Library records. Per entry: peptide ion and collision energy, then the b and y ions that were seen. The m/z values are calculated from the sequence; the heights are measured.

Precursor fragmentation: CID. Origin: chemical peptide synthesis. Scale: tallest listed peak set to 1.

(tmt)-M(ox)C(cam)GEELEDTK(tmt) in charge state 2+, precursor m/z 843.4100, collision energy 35
(376.276 0.08) "y1"
(377.206 0.05) "b1"
(477.323 1.00) "y2"
(537.236 0.02) "b2"
(575.295 0.01) "y8^2"
(592.350 0.16) "y3"
(594.258 0.01) "b3"
(721.393 0.06) "y4"
(723.300 0.08) "b4"
(852.343 0.03) "b5"
(963.520 0.08) "y6"
(965.427 0.05) "b6"
(1092.562 0.04) "y7"
(1094.470 0.06) "b7"
(1149.584 0.07) "y8"
(1209.496 0.44) "b8"
(1309.614 0.07) "y9"
(1310.544 0.09) "b9"

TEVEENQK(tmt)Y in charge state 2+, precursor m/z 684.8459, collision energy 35
(231.098 0.11) "b2"
(330.166 0.08) "b3"
(391.224 0.01) "y4^2"
(455.745 0.03) "y5^2"
(459.209 0.09) "b4"
(520.267 0.10) "y6^2"
(539.339 0.37) "y2"
(569.801 0.59) "y7^2"
(588.251 0.14) "b5"
(594.309 0.60) "b8^2"
(634.322 0.04) "y8^2"
(667.398 1.00) "y3"
(702.294 0.05) "b6"
(781.441 0.27) "y4"
(830.353 0.12) "b7"
(910.483 0.21) "y5"
(1039.526 0.25) "y6"
(1138.594 0.06) "y7"

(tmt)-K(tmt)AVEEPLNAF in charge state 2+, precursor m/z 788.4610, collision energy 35
(508.313 0.20) "b5^2"
(556.839 0.13) "b6^2"
(561.303 0.10) "y5"
(587.428 0.04) "b1"
(613.381 0.26) "b7^2"
(658.465 0.03) "b2"
(670.403 0.96) "b8^2"
(690.346 0.01) "y6"
(705.922 1.00) "b9^2"
(757.534 0.07) "b3"
(886.576 0.11) "b4"
(1015.619 0.35) "b5"
(1225.756 0.05) "b7"

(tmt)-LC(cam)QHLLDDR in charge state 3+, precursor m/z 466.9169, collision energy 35
(175.119 0.23) "y1"
(290.146 0.53) "y2"
(316.174 0.01) "y5^2"
(343.254 0.02) "b1"
(384.704 0.68) "y6^2"
(405.173 0.08) "y3"
(441.247 0.28) "b5^2"
(448.733 0.03) "y7^2"
(497.789 0.07) "b6^2"
(503.285 0.06) "b2"
(518.257 0.47) "y4"
(528.748 0.01) "y8^2"
(555.302 1.00) "b7^2"
(612.816 0.53) "b8^2"
(631.344 0.63) "b3"
(768.402 0.14) "b4"

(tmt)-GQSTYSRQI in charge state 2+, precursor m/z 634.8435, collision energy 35
(287.192 0.08) "b1"
(415.250 0.12) "b2"
(416.262 0.04) "y3"
(491.751 0.23) "y8^2"
(502.282 0.08) "b3"
(503.294 0.15) "y4"
(505.267 1.00) "b7^2"
(569.296 0.62) "b8^2"
(603.330 0.42) "b4"
(666.357 0.08) "y5"
(766.393 0.35) "b5"
(767.405 0.19) "y6"
(853.425 0.23) "b6"
(854.437 0.23) "y7"
(982.495 0.04) "y8"
(1009.526 0.04) "b7"

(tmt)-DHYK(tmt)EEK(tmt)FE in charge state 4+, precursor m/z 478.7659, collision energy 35
(148.060 0.02) "y1"
(241.632 0.08) "b2^2"
(295.129 0.11) "y2"
(323.163 0.06) "b3^2"
(334.864 0.26) "b4^3"
(345.197 0.13) "b1"
(377.878 0.28) "b5^3"
(420.892 0.56) "b6^3"
(455.740 0.04) "y5^2"
(482.256 0.19) "b2"
(501.792 0.15) "b4^2"
(523.289 0.07) "y8^3"
(539.978 1.00) "b7^3"
(566.314 0.05) "b5^2"
(589.001 0.21) "b8^3"
(630.835 0.03) "b6^2"
(634.369 0.32) "y6^2"
(652.387 0.16) "y3"
(715.900 0.18) "y7^2"
(781.429 0.07) "y4"
(910.472 0.05) "y5"

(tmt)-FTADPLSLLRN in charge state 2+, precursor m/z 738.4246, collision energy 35
(377.239 0.03) "b1"
(478.286 0.02) "b2"
(549.323 0.03) "b3"
(664.350 1.00) "b4"
(672.398 0.11) "b10^2"
(715.446 0.03) "y6"
(812.499 0.85) "y7"
(874.487 0.02) "b6"
(927.526 0.02) "y8"
(961.519 0.01) "b7"
(998.563 0.01) "y9"
(1074.603 0.01) "b8"
(1099.611 0.04) "y10"
(1187.687 0.01) "b9"

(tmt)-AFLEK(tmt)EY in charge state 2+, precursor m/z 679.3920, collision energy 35
(301.207 0.18) "b1"
(448.276 0.19) "b2"
(524.334 0.28) "b5^2"
(561.360 0.18) "b3"
(588.855 1.00) "b6^2"
(668.382 0.24) "y3"
(690.402 0.24) "b4"
(797.424 0.23) "y4"
(910.508 0.22) "y5"
(1047.660 0.01) "b5"
(1057.577 0.31) "y6"

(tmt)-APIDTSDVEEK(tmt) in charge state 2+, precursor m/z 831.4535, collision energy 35
(301.207 0.29) "b1"
(376.276 0.15) "y1"
(398.260 0.02) "b2"
(505.318 0.23) "y2"
(511.344 0.04) "b3"
(626.371 0.97) "b4"
(634.361 0.11) "y3"
(681.354 0.14) "y10^2"
(727.419 0.06) "b5"
(733.429 0.52) "y4"
(814.451 0.02) "b6"
(848.456 0.06) "y5"
(929.478 0.45) "b7"
(935.488 0.13) "y6"
(1028.546 0.07) "b8"
(1036.536 1.00) "y7"
(1151.563 0.14) "y8"
(1157.589 0.16) "b9"
(1264.647 0.02) "y9"
(1286.631 0.15) "b10"
(1361.700 0.96) "y10"

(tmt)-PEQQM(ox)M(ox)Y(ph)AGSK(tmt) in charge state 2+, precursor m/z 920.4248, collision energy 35
(376.276 0.40) "y1"
(417.702 0.01) "y5^2"
(456.266 1.00) "b2"
(463.308 0.23) "y2"
(520.329 0.44) "y3"
(564.737 0.02) "y7^2"
(584.324 0.60) "b3"
(591.366 0.35) "y4"
(692.796 0.02) "y9^2"
(712.383 0.86) "b4"
(757.317 0.06) "y10^2"
(834.396 0.46) "y5"
(859.418 0.64) "b5"
(981.431 0.20) "y6"
(1006.453 0.10) "b6"
(1128.467 0.29) "y7"
(1249.483 0.17) "b7"
(1256.525 0.18) "y8"
(1320.520 0.20) "b8"
(1377.542 0.21) "b9"
(1384.584 0.08) "y9"
(1464.574 0.08) "b10"
(1513.627 0.04) "y10"

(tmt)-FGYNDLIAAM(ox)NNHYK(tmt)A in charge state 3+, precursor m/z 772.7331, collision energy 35
(374.221 0.03) "y4^2"
(447.313 0.19) "y2"
(488.264 0.03) "y6^2"
(561.782 0.09) "y7^2"
(597.323 0.09) "b3"
(610.376 0.31) "y3"
(632.819 0.06) "y9^2"
(711.366 0.03) "b4"
(745.903 1.00) "y11^2"
(747.435 0.16) "y4"
(826.393 0.34) "b5"
(853.912 0.12) "b13^2"
(861.478 0.06) "y5"
(935.443 0.09) "b14^2"
(939.477 0.31) "b6"
(941.970 0.03) "y14^2"
(970.480 0.06) "y15^2"
(975.521 0.09) "y6"
(1052.561 0.19) "b7"
(1122.556 0.03) "y7"
(1123.599 0.16) "b8"
(1193.594 0.03) "y8"
(1194.636 0.09) "b9"
(1264.631 0.03) "y9"

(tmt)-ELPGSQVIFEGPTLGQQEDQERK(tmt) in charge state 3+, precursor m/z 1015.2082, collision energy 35
(331.213 0.05) "y3^2"
(359.213 0.20) "b1"
(376.276 0.06) "y1"
(395.243 0.28) "y4^2"
(452.756 0.06) "y5^2"
(472.297 0.29) "b2"
(517.277 0.03) "y6^2"
(532.377 0.06) "y2"
(569.350 0.02) "b3"
(581.307 0.02) "y7^2"
(626.371 0.05) "b4"
(645.336 0.02) "y8^2"
(661.419 0.02) "y3"
(673.847 0.09) "y9^2"
(713.403 0.04) "b5"
(730.389 0.08) "y10^2"
(780.913 0.02) "y11^2"
(789.478 0.15) "y4"
(829.439 0.17) "y12^2"
(841.462 0.22) "b6"
(857.950 0.46) "y13^2"
(904.505 0.05) "y5"
(922.471 0.13) "y14^2"
(940.530 0.27) "b7"
(996.005 0.17) "y15^2"
(1033.548 0.03) "y6"
(1052.547 0.18) "y16^2"
(1053.614 0.24) "b8"
(1102.081 0.12) "y17^2"
(1161.606 0.04) "y7"
(1166.111 0.04) "y18^2"
(1200.683 0.10) "b9"
(1209.627 0.08) "y19^2"
(1238.137 0.09) "y20^2"
(1286.664 1.00) "y21^2"
(1289.665 0.02) "y8"
(1329.725 0.36) "b10"
(1334.674 0.09) "b22^2"
(1343.206 0.26) "y22^2"
(1346.686 0.19) "y9"
(1386.747 0.11) "b11"
(1459.770 0.04) "y10"
(1560.818 0.03) "y11"
(1584.847 0.01) "b13"
(1657.871 0.05) "y12"
(1697.931 0.03) "b14"
(1714.892 0.14) "y13"
(1754.953 0.01) "b15"
(1843.935 0.05) "y14"
(1991.003 0.03) "y15"

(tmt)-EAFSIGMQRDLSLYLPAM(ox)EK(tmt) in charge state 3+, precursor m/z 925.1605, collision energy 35
(359.213 0.02) "b1"
(376.276 0.05) "y1"
(410.725 0.02) "y5^2"
(430.250 0.02) "b2"
(505.318 0.03) "y2"
(577.318 0.02) "b3"
(664.350 0.02) "b4"
(682.845 0.09) "b10^2"
(739.387 0.02) "b11^2"
(777.434 0.03) "b5"
(782.903 0.03) "b12^2"
(820.444 0.11) "y5"
(834.456 0.02) "b6"
(839.445 0.08) "b13^2"
(840.963 0.02) "y12^2"
(904.993 1.00) "y13^2"
(977.519 0.32) "b15^2"
(999.023 0.02) "y15^2"
(1061.564 0.03) "b17^2"
(1099.082 0.02) "y17^2"
(1172.616 0.02) "y18^2"
(1208.134 0.05) "y19^2"
(1209.675 0.03) "y8"